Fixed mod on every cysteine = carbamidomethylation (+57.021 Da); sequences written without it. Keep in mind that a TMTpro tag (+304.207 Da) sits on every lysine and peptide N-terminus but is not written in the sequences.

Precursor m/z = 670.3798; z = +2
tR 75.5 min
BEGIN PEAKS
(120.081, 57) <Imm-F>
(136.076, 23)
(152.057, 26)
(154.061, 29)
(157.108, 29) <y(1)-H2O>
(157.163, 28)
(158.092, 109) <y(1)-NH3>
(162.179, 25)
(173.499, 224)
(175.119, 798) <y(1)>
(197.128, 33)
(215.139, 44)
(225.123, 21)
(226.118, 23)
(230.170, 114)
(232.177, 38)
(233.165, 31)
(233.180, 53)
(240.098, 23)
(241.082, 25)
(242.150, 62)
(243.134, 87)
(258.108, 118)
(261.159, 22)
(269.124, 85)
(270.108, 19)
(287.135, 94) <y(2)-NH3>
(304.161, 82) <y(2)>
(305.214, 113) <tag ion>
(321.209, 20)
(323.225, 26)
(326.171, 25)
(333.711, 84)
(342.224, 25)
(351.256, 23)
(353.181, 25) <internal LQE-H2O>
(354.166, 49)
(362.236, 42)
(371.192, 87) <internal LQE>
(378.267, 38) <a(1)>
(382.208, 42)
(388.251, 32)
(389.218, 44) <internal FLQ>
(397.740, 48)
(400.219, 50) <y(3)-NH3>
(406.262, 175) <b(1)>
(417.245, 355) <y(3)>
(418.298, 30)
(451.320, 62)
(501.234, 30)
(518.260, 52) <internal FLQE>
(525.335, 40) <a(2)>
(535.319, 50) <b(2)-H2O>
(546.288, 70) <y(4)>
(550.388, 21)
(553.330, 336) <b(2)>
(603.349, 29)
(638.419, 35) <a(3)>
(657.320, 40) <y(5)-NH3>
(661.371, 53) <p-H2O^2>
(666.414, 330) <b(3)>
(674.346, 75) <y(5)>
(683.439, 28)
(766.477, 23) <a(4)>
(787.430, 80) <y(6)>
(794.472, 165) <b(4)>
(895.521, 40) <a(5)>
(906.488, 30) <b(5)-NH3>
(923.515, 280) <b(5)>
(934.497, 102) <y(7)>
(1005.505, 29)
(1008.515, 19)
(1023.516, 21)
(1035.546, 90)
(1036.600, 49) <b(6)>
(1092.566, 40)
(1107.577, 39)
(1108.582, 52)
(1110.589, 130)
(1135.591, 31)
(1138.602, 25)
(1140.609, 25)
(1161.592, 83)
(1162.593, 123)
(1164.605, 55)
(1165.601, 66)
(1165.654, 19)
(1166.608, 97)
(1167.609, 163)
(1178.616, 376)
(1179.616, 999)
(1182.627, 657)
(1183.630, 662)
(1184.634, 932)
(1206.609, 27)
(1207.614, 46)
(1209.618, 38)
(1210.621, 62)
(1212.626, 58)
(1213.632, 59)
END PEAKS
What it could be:
- TFLQELER (confidence 99%)
Elemental formula: C54[13C]7H99N13[15N]2O18; Mass error: -1.3 ppm; Explained intensity: 37%; Backbone bonds with an ion: 7 of 7; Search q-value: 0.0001; Protein: Unconventional myosin-XVIIIa (Myo18a, D3ZFD0); Position in protein: 827-834; Neutral mass: 1338.745 Da

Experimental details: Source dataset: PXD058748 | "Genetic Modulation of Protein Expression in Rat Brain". This sample is of Rattus norvegicus origin. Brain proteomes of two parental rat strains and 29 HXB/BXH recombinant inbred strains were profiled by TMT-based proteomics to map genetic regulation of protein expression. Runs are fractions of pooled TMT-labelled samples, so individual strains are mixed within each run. Sample conditions: material: whole brain. Digestion: trypsin. These are HCD spectra acquired on Orbitrap Fusion.